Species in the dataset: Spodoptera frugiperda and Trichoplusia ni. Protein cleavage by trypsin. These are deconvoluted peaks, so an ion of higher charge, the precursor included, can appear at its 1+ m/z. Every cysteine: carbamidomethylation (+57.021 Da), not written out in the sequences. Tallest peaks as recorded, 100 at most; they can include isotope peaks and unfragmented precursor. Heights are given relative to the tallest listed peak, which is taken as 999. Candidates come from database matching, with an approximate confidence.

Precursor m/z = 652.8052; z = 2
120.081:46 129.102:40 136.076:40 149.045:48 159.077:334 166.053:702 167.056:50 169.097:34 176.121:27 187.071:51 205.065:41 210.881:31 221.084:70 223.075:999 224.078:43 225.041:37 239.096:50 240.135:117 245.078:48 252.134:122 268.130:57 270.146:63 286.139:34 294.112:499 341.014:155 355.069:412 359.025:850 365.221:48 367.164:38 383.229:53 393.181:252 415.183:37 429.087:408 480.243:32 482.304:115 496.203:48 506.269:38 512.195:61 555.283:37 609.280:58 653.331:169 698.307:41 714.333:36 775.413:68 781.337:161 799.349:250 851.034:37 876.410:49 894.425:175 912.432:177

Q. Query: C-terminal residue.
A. M, methionine.

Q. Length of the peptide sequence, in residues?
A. 13 residues in total.

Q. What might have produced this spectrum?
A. EGVEDPATIVAGM(ox)
Probability correct: 0.99

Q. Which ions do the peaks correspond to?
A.
159.08  a2
166.05  y1
167.06  y1 isotope
169.10  int. PA
187.07  b2
205.07  y2-H2O
223.08  y2
224.08  y2 isotope
245.08  int. ED
252.13  int. PAT-H2O
268.13  b3-H2O
270.15  int. PAT
286.14  b3
294.11  y3
383.23  int. PATI
393.18  y4
415.18  b4
506.27  y5
512.20  b5-H2O
698.31  b7
781.34  b8-H2O
799.35  b8
894.43  b9-H2O
912.43  b9

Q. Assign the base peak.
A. Identity of m/z 223.075: y2 - the last 2 residues (GM), charge 1+.

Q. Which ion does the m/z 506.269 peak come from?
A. The peak at m/z 506.269 is assigned to y5, which represents the last 5 residues (IVAGM), charge 1+.